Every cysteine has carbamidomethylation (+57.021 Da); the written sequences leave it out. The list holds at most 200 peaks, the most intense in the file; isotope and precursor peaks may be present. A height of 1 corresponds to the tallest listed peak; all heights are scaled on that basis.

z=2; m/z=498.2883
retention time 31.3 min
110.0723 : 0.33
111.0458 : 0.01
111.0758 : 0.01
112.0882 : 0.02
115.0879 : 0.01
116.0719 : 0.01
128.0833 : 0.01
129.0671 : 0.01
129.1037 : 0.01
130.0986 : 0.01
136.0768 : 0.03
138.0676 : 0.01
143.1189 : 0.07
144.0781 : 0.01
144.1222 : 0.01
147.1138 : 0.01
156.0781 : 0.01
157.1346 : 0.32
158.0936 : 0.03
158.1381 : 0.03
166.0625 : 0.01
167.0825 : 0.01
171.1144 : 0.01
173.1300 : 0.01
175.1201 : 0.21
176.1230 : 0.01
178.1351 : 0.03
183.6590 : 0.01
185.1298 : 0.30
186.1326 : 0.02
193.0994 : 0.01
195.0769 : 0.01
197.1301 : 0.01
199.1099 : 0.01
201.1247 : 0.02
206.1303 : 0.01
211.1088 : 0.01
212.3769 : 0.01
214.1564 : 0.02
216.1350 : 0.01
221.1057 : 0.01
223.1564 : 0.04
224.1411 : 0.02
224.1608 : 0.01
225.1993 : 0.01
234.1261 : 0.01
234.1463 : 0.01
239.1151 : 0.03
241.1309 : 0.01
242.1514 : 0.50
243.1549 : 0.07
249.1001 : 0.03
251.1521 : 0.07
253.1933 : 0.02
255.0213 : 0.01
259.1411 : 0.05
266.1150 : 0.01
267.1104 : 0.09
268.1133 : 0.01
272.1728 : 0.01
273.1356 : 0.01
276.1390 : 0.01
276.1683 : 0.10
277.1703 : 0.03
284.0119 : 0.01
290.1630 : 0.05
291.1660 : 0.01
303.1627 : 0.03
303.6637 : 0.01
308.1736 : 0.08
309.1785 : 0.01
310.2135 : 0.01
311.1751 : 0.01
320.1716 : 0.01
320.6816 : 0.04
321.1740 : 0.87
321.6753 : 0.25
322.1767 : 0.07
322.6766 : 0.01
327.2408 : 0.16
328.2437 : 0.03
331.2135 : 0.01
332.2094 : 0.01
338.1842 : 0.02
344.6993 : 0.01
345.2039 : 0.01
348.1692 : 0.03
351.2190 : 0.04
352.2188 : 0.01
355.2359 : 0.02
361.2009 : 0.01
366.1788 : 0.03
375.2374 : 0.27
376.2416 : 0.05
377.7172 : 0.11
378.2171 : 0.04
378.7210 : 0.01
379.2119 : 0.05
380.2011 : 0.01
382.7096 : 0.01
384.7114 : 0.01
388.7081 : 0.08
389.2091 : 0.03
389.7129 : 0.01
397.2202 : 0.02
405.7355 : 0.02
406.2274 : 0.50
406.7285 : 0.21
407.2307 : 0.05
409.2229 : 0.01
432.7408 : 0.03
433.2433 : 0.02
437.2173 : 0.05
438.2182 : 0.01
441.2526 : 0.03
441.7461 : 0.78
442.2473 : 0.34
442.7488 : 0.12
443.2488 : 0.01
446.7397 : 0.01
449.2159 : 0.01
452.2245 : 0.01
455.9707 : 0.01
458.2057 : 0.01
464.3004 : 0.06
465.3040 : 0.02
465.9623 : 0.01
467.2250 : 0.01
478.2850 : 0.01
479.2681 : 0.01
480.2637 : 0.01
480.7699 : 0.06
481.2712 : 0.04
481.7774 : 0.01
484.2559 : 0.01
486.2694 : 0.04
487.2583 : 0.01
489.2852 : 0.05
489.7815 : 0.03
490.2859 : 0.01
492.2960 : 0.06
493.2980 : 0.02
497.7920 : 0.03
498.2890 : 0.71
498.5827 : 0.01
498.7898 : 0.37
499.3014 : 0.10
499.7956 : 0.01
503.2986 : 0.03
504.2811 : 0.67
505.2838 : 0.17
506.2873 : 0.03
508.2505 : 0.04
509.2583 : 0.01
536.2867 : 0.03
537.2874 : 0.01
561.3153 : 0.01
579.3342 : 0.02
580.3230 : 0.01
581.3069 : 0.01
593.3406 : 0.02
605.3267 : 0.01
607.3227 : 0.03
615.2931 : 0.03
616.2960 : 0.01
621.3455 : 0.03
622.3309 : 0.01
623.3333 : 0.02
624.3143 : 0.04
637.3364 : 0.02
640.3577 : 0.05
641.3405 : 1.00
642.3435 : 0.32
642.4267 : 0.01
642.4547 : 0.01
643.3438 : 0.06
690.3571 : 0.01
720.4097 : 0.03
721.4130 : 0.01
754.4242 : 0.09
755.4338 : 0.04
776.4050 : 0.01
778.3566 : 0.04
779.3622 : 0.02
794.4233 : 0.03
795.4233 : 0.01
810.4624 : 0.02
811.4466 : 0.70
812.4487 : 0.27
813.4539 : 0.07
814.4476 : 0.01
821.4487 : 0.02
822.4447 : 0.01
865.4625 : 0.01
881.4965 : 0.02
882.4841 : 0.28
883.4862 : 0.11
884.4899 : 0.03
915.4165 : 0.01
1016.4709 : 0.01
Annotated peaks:
y1 +R	175.1201
y2 +T	276.1683
y3 +V	375.2374
y4 +Q[+0.9840]	504.2811
y5 +H	641.3405
y5^2	321.1740
y6 +L	754.4242
y6^2	377.7172
y7 +G	811.4466
y7^2	406.2274
y8 +A	882.4841
y8^2	441.7461
b2 +LA	185.1298
b3 +G	242.1514
b4 +L	355.2359
b5 +H	492.2960
b6 +Q[+0.9840]	621.3455
b6^2	311.1751
b7 +V	720.4097
y1-17	158.0936
y2-17	259.1411
y4-18	486.2694
y4-17	487.2583
y5-18	623.3333
y5-17	624.3143
y7-17	794.4233
y7-18^2	397.2202
y8-17	865.4625
y8-18^2	432.7408
b3-18	224.1411
a2	157.1346
a3	214.1564
a4	327.2408
a5	464.3004
a6	593.3406
prec-18^2	489.2852
prec^2	498.2890
internal AG	129.0671
internal GL-28	143.1189
internal GL	171.1144
internal VT-28	173.1300
internal VT	201.1247
internal HQ[+0.9840]-28	239.1151
internal HQ[+0.9840]	267.1104
internal GLH	308.1736
internal HQ[+0.9840]V	366.1788
internal AGLH	379.2119
internal GLHQ[+0.9840]	437.2173
internal HQ[+0.9840]VT	467.2250
internal LHQ[+0.9840]V	479.2681
immonium H	110.0723
immonium R-17	112.0882
immonium H iso1	111.0758
internal GL-28 iso1	144.1222
a2 iso1	158.1381
y1 iso1	176.1230
b2 iso1	186.1326
b3 iso1	243.1549
internal HQ[+0.9840] iso1	268.1133
y2 iso1	277.1703
internal GLH iso1	309.1785
y5^2 iso1	321.6753
y5^2 iso2	322.1767
y5^2 iso3	322.6766
a4 iso1	328.2437
y3 iso1	376.2416
y6^2 iso1	378.2171
y6^2 iso2	378.7210
y7^2 iso1	406.7285
y7^2 iso2	407.2307
y8-18^2 iso1	433.2433
internal GLHQ[+0.9840] iso1	438.2182
y8^2 iso1	442.2473
y8^2 iso2	442.7488
y8^2 iso3	443.2488
a5 iso1	465.3040
b5 iso1	493.2980
prec^2 iso1	498.7898
y4 iso1	505.2838
y4 iso2	506.2873
y5 iso1	642.3435
y5 iso2	643.3438
b7 iso1	721.4130
y6 iso1	755.4338
y7-17 iso1	795.4233
y7 iso1	812.4487
y7 iso2	813.4539
y8 iso1	883.4862
y8 iso2	884.4899
Peptide: LAGLHQ[+0.9840]VTR
Probability correct: 99%
PTMs: deamidation on Q6; Monoisotopic mass: 994.5560 Da; Intensity explained: 88%; Precursor neutral mass: 994.562 Da; Stretches of unproven order: none
Further peaks fit a co-eluting peptide: HLVQTHYYNYR/3 at m/z 498.59, with b2 251.1521, y2 338.1842, y3 452.2245, y4 615.2931, y5 778.3566, y6 915.4165, y7 1016.4709

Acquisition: Sample from Homo sapiens. Proteins were cut into peptides with trypsin. For these spectra the fragmentation method was HCD.